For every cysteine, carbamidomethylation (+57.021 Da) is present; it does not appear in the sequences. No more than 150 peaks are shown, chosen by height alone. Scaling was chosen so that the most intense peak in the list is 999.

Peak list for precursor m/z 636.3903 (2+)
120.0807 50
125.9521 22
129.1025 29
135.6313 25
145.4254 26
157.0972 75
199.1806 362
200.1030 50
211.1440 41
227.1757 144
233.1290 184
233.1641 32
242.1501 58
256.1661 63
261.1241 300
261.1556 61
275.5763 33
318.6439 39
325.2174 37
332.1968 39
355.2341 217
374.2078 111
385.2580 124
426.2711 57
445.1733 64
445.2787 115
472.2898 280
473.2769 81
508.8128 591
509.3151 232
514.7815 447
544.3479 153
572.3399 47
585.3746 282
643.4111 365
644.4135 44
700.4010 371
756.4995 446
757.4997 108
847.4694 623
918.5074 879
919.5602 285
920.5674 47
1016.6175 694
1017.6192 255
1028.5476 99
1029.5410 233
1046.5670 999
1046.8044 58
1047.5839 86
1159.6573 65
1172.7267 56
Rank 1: VGVPYIVVALNK, almost certain, 99%
Calculated monoisotopic mass: 1270.7649 Da
Bond coverage: 8 of 11
Peptide ends: one end was not made by the enzyme
Order taken from the database: V1-G2, A9-L10, N11-K12
Fragment matches:
mz,ion
261.1556,y2
445.2787,y4
544.3479,y5
643.4111,y6
756.4995,y7
919.5602,y8
1016.6175,y9
508.8128,y9^2
157.0972,b2
256.1661,b3
129.1025,a2
374.2078,internal-PYI
473.2769,internal-VPYI
509.3151,y9^2+i
644.4135,y6+i
757.4997,y7+i
920.5674,y8+i
1017.6192,y9+i

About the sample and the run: The sample under study is from Ferrimicrobium acidiphilum DSM 19497. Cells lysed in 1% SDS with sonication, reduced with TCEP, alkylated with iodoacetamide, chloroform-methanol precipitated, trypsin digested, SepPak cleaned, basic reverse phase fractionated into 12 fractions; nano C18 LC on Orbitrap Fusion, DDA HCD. Protein cleavage by trypsin. Measured on Orbitrap Fusion (HCD).